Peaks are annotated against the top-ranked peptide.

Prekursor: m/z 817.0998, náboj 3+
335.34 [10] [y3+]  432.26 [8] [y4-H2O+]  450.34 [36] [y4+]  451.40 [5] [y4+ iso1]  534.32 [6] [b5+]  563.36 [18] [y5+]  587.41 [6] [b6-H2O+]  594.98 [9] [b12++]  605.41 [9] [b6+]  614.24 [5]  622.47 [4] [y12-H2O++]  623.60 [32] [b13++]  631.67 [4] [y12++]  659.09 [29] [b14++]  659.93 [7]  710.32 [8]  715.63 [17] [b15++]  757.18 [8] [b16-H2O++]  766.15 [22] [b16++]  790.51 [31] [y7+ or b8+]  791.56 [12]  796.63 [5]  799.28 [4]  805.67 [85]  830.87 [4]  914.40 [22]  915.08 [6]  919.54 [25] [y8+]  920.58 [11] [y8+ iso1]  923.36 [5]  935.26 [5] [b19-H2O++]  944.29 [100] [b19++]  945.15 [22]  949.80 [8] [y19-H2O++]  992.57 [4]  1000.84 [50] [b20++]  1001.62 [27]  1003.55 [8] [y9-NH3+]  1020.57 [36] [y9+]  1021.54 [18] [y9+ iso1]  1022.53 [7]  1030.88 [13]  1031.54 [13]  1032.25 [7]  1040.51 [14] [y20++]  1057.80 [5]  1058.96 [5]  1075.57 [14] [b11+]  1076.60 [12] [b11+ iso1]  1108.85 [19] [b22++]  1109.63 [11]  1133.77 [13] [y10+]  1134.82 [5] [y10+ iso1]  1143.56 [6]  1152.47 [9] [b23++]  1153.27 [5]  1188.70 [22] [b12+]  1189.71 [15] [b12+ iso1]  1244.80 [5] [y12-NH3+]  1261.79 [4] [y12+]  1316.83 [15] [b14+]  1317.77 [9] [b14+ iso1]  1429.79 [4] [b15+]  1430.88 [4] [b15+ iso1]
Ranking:
1. IGTVYAGQN[+0.9840]GIIGALTENLIDTSK, 0.70
2. IGTVYAGQ[+0.9840]NGIIGALTENLIDTSK, 0.20
Observed mass: 2448.278 Da

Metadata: The study's record names Bathymodiolus thermophilus and Bathymodiolus azoricus. Digested with trypsin. Fragment masses are of low resolution, good to about 0.5 m/z.